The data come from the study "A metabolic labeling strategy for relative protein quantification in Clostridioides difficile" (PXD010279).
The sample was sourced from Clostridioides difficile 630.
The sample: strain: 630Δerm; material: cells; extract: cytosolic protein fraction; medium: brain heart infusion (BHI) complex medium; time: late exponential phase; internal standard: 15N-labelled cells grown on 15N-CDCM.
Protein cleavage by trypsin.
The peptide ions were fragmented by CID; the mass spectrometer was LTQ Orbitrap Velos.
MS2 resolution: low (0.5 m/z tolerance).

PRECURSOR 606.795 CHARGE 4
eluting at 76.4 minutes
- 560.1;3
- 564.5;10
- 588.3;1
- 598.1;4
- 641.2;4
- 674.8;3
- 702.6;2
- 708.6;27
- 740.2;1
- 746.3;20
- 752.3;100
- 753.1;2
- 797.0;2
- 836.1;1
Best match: GLMTTIHAYTNDQNTLDGPHPK
P(correct): 60%
Close rivals: nothing close
Interpreted peaks: y17 3+ 641.2 | y18 3+ 674.8 | y19 3+ 708.6 | y20 3+ 752.3 | y7-NH3 or y20-H2O 3+ 746.3